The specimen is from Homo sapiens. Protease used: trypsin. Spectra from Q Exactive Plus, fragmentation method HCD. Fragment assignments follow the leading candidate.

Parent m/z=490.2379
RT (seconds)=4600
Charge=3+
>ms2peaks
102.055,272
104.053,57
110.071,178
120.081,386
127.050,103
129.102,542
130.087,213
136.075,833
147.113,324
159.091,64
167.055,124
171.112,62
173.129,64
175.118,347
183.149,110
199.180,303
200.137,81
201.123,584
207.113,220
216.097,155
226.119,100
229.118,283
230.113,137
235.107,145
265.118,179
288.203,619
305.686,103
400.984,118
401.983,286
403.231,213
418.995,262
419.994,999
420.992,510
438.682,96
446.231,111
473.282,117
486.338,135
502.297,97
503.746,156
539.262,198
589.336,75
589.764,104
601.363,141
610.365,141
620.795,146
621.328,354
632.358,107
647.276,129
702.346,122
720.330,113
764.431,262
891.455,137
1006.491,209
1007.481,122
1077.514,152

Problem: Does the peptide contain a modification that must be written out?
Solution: Yep: carbamidomethylation on C6.

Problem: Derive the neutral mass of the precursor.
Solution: In daltons, 1467.692, from (m/z − 1.00728) × 3.

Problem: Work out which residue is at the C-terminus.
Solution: K, that is, lysine.

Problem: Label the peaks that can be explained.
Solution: imm. E (102.055); y1-18 (129.102); y1-17 (130.087); imm. Y (136.075); y1 (147.113); a2 (201.123); b2 (229.118); y7(2+) (446.231); y8(2+) (503.746); y9(2+) (539.262); y10(2+) (620.795); y5 (632.358); y7 (891.455); y8 (1006.491); y9 (1077.514)

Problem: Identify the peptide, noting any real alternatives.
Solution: VEYADC(cam)VDKLEK
Conf.: very strong

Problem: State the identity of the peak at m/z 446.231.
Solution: You are looking at y7(2+) at m/z 446.231, which corresponds to the last 7 residues (CVDKLEK), charge 2+.

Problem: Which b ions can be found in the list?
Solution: b2.

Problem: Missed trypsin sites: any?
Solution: 1 (after K9).